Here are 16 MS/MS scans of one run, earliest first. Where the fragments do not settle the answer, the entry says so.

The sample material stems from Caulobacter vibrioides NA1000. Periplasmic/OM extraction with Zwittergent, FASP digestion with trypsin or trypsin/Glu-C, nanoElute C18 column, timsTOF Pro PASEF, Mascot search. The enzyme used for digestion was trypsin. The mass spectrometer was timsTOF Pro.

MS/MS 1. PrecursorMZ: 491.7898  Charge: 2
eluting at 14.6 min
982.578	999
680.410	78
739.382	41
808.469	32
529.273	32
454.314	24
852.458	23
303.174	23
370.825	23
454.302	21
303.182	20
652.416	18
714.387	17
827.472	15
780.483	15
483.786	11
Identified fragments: 303.174 = y2 +QR | 529.273 = y4 +PE | 454.314 = b4 | 680.410 = b6 +PE | 808.469 = b7 +Q | 739.382 = y6-17 | 652.416 = a6 | 982.578 = p
Best hit: IIARPEQR
Reliability: 90%
Backbone bonds with an ion: 3 of 7

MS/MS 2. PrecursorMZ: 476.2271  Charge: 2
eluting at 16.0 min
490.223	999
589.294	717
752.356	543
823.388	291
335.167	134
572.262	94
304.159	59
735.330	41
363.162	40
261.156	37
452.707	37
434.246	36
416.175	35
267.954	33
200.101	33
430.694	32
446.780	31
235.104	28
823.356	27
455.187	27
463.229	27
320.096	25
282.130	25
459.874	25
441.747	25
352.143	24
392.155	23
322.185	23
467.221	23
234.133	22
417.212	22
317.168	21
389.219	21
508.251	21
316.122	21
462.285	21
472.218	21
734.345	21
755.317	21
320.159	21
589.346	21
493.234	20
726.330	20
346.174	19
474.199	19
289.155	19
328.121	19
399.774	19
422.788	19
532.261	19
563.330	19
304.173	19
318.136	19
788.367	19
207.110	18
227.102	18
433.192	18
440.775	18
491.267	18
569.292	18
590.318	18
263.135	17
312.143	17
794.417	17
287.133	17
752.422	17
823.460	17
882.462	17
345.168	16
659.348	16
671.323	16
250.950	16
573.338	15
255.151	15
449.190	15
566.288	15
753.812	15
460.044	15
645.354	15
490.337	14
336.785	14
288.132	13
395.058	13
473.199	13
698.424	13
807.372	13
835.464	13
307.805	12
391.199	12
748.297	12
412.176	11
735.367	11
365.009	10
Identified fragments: 304.159 = y2 +ER | 490.223 = y4 +GE | 589.294 = y5 +V | 752.356 = y6 +Y | 823.388 = y7 +A | 200.101 = b3 +GAA | 363.162 = b4 +Y | 287.133 = y2-17 | 416.175 = y3-17 | 472.218 = y4-18 | 473.199 = y4-17 | 572.262 = y5-17 | 734.345 = y6-18 | 735.330 = y6-17 | 335.167 = a4 | 467.221 = p-18^2 | 207.110 = int(AY-28) | 235.104 = int(AY) | 263.135 = int(YV) | 320.159 = int(YVG)
Best hit: GAAYVGEER
Reliability: 99%
Backbone bonds with an ion: 5 of 8

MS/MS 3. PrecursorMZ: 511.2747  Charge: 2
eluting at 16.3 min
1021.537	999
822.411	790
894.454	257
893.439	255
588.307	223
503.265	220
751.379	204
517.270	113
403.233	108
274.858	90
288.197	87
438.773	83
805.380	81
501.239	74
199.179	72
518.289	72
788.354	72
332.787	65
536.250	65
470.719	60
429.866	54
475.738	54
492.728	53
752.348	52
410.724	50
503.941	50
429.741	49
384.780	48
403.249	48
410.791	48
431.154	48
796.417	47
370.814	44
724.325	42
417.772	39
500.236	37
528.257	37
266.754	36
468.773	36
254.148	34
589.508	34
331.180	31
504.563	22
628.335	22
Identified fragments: 517.270 = y4 | 588.307 = y5 +A | 751.379 = y6 +Y | 822.411 = y7 +A | 893.439 = y8 +A | 805.380 = y7-17 | 254.148 = b3-17 | 1021.537 = p
Best hit: KAAYADNLR
Reliability: 99%
Backbone bonds with an ion: 5 of 8

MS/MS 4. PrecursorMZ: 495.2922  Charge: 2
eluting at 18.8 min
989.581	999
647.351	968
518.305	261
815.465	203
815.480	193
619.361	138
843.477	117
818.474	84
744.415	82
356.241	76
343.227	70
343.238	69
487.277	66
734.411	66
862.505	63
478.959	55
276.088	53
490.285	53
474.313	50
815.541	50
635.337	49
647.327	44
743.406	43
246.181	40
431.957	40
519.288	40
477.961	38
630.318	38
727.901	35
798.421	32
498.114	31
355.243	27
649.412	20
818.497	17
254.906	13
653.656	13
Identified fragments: 246.181 = y2 +VK | 343.238 = y3 +P | 635.337 = y5 +YE | 734.411 = y6 +V | 355.243 = b3 +RVV | 518.305 = b4 +Y | 647.351 = b5 +E | 744.415 = b6 +P | 843.477 = b7 +V | 815.465 = y7-18 | 630.318 = b5-17 | 619.361 = a5 | 815.480 = a7 | 989.581 = p
Best hit: RVVYEPVK
Reliability: 99%
Backbone bonds with an ion: 6 of 7

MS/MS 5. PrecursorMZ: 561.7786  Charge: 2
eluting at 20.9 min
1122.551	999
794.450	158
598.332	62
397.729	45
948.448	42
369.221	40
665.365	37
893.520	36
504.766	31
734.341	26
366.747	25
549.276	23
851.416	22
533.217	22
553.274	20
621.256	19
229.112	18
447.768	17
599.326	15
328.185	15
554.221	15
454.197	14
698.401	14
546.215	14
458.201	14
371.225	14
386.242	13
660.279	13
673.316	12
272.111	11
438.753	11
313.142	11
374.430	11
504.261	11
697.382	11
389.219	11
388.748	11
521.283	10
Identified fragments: 389.219 = y3 +VDR | 665.365 = y5 +YL | 851.416 = y7 +AD | 504.261 = y8^2 +R | 458.201 = b4 | 621.256 = b5 +Y | 734.341 = b6 +L | 948.448 = b8 +VD | 553.274 = p-17^2 | 1122.551 = p
Best hit: DRADYLVDR
Reliability: 90%
Backbone bonds with an ion: 6 of 8
Probably mixed in: VEVPVTGGHVK, 2+, precursor 561.32. Ions: 328.185 = b3 | 598.332 = y6 | 794.450 = y8 | 893.520 = y9

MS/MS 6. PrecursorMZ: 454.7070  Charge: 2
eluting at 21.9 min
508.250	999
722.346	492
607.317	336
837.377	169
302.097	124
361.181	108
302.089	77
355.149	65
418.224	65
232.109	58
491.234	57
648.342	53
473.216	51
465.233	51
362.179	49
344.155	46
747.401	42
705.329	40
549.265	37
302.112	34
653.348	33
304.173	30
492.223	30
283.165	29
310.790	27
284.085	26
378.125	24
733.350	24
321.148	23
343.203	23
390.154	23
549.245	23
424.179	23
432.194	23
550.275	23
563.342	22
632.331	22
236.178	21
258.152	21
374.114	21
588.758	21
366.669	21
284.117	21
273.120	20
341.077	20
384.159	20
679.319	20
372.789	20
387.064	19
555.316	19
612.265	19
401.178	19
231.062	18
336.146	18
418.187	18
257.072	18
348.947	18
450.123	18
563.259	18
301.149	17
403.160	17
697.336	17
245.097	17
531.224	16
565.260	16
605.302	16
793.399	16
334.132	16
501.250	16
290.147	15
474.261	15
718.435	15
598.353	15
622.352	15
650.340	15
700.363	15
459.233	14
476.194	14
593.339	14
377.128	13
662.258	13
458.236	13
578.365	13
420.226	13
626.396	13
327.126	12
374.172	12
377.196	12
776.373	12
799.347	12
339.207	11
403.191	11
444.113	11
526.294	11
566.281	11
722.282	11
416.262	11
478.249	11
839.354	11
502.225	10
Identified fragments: 290.147 = y2 +DR | 361.181 = y3 +A | 508.250 = y4 +F | 607.317 = y5 +V | 722.346 = y6 +D | 837.377 = y7 +D | 302.097 = b3 +ADD | 273.120 = y2-17 | 344.155 = y3-17 | 284.085 = b3-18 | 231.062 = int(DD)
Best hit: ADDVFADR
Reliability: 99%
Backbone bonds with an ion: 6 of 7

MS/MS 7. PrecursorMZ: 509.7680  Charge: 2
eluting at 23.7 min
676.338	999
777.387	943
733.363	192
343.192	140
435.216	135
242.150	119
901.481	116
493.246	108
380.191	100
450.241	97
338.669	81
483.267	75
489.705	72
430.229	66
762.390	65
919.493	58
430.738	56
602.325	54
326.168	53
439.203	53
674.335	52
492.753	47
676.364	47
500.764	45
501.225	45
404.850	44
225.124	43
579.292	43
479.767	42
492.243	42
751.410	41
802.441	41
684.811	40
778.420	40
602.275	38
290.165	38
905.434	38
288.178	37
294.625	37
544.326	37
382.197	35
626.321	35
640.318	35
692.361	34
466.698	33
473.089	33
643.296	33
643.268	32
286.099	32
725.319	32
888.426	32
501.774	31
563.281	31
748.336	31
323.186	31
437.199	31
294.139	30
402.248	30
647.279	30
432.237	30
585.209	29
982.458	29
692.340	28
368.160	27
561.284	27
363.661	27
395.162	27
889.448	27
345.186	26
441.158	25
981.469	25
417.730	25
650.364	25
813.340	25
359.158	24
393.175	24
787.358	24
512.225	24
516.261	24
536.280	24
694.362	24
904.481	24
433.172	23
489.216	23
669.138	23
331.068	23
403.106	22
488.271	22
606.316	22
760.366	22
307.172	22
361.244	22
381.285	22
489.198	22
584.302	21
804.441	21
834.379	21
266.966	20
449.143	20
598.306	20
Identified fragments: 450.241 = y3 +QFR | 579.292 = y4 +E | 676.338 = y5 +P | 338.669 = y5^2 | 777.387 = y6 +T | 905.434 = y7 +Q | 242.150 = b2 +LQ | 343.192 = b3 +T | 561.284 = y4-18 | 760.366 = y6-17 | 380.191 = y6-18^2 | 888.426 = y7-17 | 225.124 = b2-17 | 326.168 = b3-17 | 500.764 = p-18^2
Best hit: LQTPEQFR
Reliability: 98%
Backbone bonds with an ion: 5 of 7

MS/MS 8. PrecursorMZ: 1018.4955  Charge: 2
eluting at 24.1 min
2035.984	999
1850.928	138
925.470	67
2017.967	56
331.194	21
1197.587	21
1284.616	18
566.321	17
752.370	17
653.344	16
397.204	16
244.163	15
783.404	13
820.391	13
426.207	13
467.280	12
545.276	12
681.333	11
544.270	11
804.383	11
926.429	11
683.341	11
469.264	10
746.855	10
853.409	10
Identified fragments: 244.163 = y2 +PK | 331.194 = y3 +S | 783.404 = y7 | 1197.587 = y12 | 1284.616 = y13 +S | 746.855 = y15^2 +HA | 820.391 = y16^2 +F | 925.470 = y18^2 +PL | 397.204 = b4 | 544.270 = b5 +F | 681.333 = b6 +H | 752.370 = b7 +A | 853.409 = b17^2 | 2035.984 = p
Best hit: ADPLFHASAAGQSDSHLSPK
Reliability: 90%
Backbone bonds with an ion: 9 of 19

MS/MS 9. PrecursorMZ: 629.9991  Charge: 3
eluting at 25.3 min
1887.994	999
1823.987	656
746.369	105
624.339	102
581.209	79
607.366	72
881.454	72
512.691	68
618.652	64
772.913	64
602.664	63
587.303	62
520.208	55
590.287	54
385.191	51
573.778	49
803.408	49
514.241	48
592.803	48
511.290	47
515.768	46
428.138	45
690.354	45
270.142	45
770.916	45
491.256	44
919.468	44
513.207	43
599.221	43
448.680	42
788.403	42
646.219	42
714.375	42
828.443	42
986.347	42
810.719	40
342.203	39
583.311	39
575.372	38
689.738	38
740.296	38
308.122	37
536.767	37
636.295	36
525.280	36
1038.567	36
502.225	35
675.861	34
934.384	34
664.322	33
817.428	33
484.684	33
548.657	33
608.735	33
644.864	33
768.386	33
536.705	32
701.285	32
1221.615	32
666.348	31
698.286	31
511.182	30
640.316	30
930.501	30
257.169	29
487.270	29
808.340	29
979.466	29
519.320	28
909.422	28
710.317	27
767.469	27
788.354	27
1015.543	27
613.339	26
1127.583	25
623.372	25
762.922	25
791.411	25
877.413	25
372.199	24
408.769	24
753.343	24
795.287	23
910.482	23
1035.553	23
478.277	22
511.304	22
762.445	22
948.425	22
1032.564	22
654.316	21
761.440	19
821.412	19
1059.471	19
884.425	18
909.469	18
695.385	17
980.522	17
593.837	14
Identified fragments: 511.304 = y4 | 761.440 = y6 +HI | 768.386 = y14^2 | 525.280 = b5 | 695.385 = b7 +LG | 909.469 = b9 +VD | 980.522 = b10 +A | 746.369 = b14^2 | 607.366 = y5-17 | 1887.994 = p
Best hit: VRPGDLGVDAM(ox)HINLHK
Reliability: 90%
Backbone bonds with an ion: 8 of 16

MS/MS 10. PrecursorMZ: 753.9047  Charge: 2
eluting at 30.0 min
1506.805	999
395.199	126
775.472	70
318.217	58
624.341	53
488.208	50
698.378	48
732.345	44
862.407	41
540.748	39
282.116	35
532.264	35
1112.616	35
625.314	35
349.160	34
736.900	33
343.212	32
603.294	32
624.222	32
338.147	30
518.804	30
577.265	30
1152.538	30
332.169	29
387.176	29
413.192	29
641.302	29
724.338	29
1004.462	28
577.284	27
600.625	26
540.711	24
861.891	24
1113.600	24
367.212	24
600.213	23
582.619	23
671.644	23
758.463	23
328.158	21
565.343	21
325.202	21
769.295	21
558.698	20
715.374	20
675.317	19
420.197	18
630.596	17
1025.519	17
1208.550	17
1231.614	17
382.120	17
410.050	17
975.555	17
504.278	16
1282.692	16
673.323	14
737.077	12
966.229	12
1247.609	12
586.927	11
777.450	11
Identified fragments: 565.343 = y5 | 775.472 = y7 +PI | 975.555 = y9 +AE | 1112.616 = y10 +H | 1282.692 = y12 +GI | 282.116 = b3 +SHG | 395.199 = b4 +I | 532.264 = b5 +H | 603.294 = b6 +A | 732.345 = b7 +E | 1247.609 = b12 | 1025.519 = b10-18 | 367.212 = a4 | 1506.805 = p
Best hit: SHGIHAEPITFGLK
Reliability: 99%
Backbone bonds with an ion: 8 of 13

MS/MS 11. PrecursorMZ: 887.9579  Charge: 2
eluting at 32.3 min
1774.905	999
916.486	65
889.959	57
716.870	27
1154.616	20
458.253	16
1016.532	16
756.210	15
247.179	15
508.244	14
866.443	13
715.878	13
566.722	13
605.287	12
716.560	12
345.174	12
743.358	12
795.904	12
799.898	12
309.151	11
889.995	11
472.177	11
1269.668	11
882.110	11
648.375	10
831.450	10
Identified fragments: 916.486 = y10 | 715.878 = y14^2 | 345.174 = b4 | 508.244 = b5 +Y | 743.358 = y8-17 | 1774.905 = p
Best hit: SVSAYITHGVLSGAAADR
Reliability: 60%

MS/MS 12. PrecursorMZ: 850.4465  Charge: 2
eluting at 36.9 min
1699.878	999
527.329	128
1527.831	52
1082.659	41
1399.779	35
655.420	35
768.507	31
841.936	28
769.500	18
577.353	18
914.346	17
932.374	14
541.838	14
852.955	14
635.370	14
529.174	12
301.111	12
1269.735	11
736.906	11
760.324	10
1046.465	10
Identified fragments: 527.329 = y5 | 655.420 = y6 +K | 768.507 = y7 +L | 1082.659 = y10 +SNL | 541.838 = y10^2 | 577.353 = y11^2 +A | 1399.779 = y13 +MD | 1527.831 = y15 +GA | 301.111 = b4 | 932.374 = b10 | 529.174 = b6-18 | 841.936 = p-17^2 | 1699.878 = p
Best hit: GDGAMDASNLLKPALAR
Reliability: 90%
Backbone bonds with an ion: 7 of 16

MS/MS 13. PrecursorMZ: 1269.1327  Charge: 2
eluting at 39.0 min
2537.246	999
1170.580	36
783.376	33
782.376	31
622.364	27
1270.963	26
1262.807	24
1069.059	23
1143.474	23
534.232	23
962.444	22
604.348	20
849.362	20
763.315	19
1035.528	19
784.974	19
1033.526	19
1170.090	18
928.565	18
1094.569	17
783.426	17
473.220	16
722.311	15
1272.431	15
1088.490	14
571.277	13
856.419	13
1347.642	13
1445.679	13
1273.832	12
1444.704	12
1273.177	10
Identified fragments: 534.232 = y4 | 849.362 = y7 +SPM | 962.444 = y8 +I | 1347.642 = y12 | 1444.704 = y13 +P | 1033.526 = y19^2 | 1069.059 = y20^2 +A | 782.376 = b8 | 2537.246 = p
Best hit: AQSNAPNVPLTPGVQTISPMPM(ox)DR
Reliability: 80%
Runners-up: AQSNAPNVPLTPGVQTISPM(ox)PMDR [10%]

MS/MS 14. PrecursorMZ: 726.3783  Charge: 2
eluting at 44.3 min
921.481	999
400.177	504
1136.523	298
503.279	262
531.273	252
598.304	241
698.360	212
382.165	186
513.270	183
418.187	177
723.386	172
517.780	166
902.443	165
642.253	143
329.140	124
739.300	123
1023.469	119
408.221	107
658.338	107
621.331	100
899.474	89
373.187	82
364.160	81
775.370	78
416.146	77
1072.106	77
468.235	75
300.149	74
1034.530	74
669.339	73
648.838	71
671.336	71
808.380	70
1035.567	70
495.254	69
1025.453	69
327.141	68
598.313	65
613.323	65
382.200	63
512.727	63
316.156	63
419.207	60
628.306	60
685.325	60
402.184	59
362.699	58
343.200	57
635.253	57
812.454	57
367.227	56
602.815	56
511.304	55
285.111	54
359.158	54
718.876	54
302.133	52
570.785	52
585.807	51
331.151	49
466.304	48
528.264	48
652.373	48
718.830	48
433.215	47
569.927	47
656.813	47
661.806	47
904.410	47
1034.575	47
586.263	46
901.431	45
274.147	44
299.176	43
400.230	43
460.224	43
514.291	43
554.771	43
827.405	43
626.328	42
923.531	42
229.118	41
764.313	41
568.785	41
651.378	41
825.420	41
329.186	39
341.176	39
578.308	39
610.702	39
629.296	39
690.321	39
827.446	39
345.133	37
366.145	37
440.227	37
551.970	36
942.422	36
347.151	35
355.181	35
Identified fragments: 408.221 = y3 +NFK | 626.328 = y5 +FA | 723.386 = y6 +P | 921.481 = y8 +PT | 1034.575 = y9 +I | 517.780 = y9^2 | 347.151 = b4 | 418.187 = b5 +A | 531.273 = b6 +I | 329.140 = b4-18 | 400.177 = b5-18 | 513.270 = b6-18 | 503.279 = a6 | 628.306 = int(PTPFAN)
Best hit: STGTAIPTPFANFK
Reliability: 90%
Backbone bonds with an ion: 6 of 13

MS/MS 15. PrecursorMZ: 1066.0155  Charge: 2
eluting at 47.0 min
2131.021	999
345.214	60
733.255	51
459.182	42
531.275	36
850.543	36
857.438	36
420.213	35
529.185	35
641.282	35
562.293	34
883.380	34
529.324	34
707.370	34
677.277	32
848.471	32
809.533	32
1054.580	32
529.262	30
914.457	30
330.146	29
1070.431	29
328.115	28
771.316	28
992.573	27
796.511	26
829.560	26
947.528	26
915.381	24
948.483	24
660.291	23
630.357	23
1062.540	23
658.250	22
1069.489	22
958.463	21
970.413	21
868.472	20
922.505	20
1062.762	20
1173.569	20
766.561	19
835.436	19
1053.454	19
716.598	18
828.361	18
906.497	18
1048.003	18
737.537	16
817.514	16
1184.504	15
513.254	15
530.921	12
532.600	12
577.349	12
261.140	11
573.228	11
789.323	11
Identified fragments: 345.214 = y3 +PTK | 531.275 = y5 +GE | 630.357 = y6 +V | 947.528 = y9 +LGF | 1062.540 = y10 +D | 328.115 = b3 +DPD | 529.185 = b5 +SN | 771.316 = b7 +IE | 970.413 = b9 +QA | 1069.489 = b10 +V | 1184.504 = b11 +D | 2131.021 = p
Best hit: DPDSNIEQAVDLGFVGEPTK
Reliability: 90%
Backbone bonds with an ion: 9 of 19

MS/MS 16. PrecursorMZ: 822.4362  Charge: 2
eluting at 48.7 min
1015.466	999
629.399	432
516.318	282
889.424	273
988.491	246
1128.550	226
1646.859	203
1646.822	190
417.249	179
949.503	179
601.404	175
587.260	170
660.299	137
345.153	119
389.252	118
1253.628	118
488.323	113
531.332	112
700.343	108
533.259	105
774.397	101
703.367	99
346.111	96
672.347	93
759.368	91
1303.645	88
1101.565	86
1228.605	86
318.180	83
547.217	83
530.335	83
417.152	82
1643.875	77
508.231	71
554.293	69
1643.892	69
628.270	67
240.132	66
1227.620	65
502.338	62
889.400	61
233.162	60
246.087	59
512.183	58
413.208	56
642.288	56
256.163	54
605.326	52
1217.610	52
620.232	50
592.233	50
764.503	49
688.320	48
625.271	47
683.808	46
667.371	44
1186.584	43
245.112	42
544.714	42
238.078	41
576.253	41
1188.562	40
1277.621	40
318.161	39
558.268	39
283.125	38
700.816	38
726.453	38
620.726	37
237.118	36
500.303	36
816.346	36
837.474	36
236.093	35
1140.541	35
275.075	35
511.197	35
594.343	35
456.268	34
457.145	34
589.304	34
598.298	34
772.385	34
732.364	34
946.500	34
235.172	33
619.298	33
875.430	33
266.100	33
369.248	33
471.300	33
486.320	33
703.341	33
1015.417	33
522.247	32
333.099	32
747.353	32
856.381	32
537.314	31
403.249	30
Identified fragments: 1015.466 = y9 | 508.231 = y9^2 | 1128.550 = y10 +L | 1227.620 = y11 +V | 318.180 = b3 +LFG | 417.249 = b4 +V | 516.318 = b5 +V | 629.399 = b6 +L | 726.453 = b7 +P | 233.162 = a2 | 389.252 = a4 | 488.323 = a5 | 601.404 = a6 | 256.163 = int(GVV) | 369.248 = int(GVVL)
Best hit: LFGVVLPPSVSEDER
Reliability: 90%
Backbone bonds with an ion: 5 of 14